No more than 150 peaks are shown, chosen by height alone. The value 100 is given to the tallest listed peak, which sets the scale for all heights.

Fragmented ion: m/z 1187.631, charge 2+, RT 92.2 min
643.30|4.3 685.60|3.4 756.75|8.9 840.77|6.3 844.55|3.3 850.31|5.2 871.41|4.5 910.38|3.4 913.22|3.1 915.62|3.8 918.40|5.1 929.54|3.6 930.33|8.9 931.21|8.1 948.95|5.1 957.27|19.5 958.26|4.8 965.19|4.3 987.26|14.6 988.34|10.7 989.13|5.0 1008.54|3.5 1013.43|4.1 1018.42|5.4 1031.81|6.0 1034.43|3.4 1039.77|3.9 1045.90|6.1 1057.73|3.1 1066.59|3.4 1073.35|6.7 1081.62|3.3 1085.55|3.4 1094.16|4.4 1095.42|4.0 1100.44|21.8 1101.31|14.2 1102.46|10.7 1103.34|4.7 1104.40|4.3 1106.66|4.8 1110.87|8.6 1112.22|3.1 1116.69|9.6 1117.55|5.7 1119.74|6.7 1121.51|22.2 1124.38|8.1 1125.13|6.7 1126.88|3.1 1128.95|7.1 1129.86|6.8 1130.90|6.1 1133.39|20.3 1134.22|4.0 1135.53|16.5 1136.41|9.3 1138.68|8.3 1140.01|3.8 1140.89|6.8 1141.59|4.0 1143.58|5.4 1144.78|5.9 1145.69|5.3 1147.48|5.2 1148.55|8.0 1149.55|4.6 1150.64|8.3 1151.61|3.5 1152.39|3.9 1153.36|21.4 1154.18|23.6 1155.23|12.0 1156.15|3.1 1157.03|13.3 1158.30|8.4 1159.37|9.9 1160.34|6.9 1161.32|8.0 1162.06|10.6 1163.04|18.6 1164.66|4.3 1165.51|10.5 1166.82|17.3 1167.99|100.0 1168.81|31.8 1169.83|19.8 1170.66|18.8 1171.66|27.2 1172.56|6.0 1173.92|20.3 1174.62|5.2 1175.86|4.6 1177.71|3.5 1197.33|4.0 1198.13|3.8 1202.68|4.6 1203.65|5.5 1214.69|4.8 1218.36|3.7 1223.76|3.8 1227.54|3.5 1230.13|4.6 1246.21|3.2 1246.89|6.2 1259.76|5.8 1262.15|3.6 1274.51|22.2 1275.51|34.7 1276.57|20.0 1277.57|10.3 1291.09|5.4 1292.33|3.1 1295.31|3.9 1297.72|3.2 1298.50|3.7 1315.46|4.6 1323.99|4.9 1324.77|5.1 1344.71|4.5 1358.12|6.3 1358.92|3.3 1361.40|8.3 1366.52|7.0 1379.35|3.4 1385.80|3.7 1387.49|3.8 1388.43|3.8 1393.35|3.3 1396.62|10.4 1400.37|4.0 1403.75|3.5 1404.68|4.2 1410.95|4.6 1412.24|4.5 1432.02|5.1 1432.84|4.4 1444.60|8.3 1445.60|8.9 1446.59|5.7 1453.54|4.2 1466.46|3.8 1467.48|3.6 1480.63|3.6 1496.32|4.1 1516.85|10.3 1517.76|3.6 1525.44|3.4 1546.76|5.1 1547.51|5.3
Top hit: [Carbamidomethyl]-LIDMLSEAGLPVIEATSFVSPK
Estimated confidence: 0.40
Competing matches: something unlisted - 0.60
Measured neutral mass: 2373.247 Da
Ions assigned:
| m/z | ion |
|---|---|
| 1274.51 | y12 |
| 1444.60 | y14 +GL |
| 643.30 | b5 |
| 930.33 | b8 +SEA |
| 987.26 | b9 +G |
| 1100.44 | b10 +L |
| 988.34 | b9+i |
| 1101.31 | b10+i |
| 1445.60 | y14+i |

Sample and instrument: The sample: material: liver. Digestion was done with trypsin. The spectra were recorded with CID fragmentation. Fragment masses are of low resolution, good to about 0.5 m/z.